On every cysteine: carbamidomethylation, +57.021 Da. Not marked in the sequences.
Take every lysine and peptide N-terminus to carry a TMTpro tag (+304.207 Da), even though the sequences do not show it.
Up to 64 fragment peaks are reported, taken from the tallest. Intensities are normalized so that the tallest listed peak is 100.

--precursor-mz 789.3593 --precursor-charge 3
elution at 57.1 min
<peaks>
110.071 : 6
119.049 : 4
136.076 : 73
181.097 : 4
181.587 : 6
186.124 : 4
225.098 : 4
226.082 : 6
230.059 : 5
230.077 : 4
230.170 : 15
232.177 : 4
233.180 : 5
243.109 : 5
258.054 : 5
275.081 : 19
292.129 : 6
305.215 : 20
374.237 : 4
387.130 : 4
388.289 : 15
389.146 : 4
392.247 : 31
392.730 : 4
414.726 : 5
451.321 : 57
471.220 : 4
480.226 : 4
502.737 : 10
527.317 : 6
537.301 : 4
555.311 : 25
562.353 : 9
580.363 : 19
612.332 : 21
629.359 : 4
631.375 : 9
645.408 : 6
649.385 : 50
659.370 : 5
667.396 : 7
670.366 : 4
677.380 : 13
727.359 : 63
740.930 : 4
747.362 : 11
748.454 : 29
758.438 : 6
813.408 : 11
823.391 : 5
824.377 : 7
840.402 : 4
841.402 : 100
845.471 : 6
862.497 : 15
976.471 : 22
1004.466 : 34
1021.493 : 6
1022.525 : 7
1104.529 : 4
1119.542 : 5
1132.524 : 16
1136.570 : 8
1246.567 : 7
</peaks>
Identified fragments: 451.321 -> y1 | 580.363 -> y2 | 747.362 -> y3 | 392.247 -> b1 | 555.311 -> b2 | 612.332 -> b3 | 727.359 -> b4 | 841.402 -> b5 | 1004.466 -> b6 | 1132.524 -> b7 | 1246.567 -> b8 | 562.353 -> y2-H2O | 649.385 -> y3-H3PO4 | 748.454 -> y4-H3PO4 | 862.497 -> y5-H3PO4 | 1022.525 -> y6-H3PO4 | 1136.570 -> y7-H3PO4 | 537.301 -> b2-H2O | 823.391 -> b5-H2O | 824.377 -> b5-NH3 | 527.317 -> a2 | 813.408 -> a5 | 976.471 -> a6 | 1104.529 -> a7 | 230.077 -> int DN | 243.109 -> int QN | 275.081 -> int NC | 292.129 -> int YQ | 136.076 -> imm. Y | 305.215 -> intact tag
Proposed peptide: SYGDNYQNCNVS(+79.97)EK - almost certain
Molecular formula: C84[13C]14H151N22[15N]4O37PS
Monoisotopic mass: 2365.0543 Da
Mass error: +0.8 ppm
Source protein: Copper-transporting ATPase (PF3D7_0904900, Q8I3A0)
Residues: 241-254
Organism: Plasmodium falciparum
Measured neutral mass: 2365.056 Da
Residues whose order the peaks leave open: C9-V11

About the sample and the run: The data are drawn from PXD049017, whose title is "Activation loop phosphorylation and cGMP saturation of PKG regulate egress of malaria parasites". Taxon: Plasmodium falciparum 3D7. Conditions of this sample: strain: 3D7; material: schizonts; treatment: compound 2 for 2 h then washout for 15 min; extract: phosphopeptides (SMOAC TiO2 and Fe-NTA), high pH reversed-phase fraction; tmt mix: PKG-GFP control, pkg T695A and pkg T695E lines (rapamycin treated), 3 biological x 2 technical replicates; fraction: 4. Protease for the digest: trypsin. The instrument was Orbitrap Eclipse, and the fragmentation method was HCD.